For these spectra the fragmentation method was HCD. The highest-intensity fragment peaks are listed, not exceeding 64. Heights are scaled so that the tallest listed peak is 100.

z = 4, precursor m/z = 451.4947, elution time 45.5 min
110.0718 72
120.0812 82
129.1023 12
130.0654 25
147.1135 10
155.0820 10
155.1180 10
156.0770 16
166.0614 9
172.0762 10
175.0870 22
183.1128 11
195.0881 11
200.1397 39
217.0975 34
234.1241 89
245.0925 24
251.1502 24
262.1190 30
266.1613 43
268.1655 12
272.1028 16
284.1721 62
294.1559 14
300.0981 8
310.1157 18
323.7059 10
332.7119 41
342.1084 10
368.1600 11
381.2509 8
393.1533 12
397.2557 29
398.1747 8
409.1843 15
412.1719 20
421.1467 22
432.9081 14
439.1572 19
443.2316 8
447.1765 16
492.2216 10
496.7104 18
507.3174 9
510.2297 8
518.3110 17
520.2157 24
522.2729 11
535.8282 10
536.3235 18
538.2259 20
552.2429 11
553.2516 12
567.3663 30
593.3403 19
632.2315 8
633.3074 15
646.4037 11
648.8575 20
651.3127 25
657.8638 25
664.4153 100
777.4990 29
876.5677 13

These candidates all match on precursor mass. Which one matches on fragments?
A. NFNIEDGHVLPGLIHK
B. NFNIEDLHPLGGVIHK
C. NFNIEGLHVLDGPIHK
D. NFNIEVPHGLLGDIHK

Choice A (NFNIEDGHVLPGLIHK).

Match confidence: high
Marked peaks:
110.0718	Imm-H
120.0812	Imm-F
129.1023	y1-H2O
147.1135	y1
155.0820	internal PG
195.0881	internal GH
234.1241	a2
245.0925	b2-NH3
251.1502	internal IH
262.1190	b2
266.1613	y2-H2O
268.1655	internal LPG
284.1721	y2
294.1559	internal GHV
310.1157	internal DGH
332.7119	y6++
381.2509	internal LPGL
397.2557	y3
409.1843	internal DGHV
439.1572	internal EDGH
507.3174	y9++
518.3110	internal PGLIH
535.8282	y10++
567.3663	y5
593.3403	y11++
648.8575	y12-H2O++
657.8638	y12++
664.4153	y6
777.4990	y7
876.5677	y8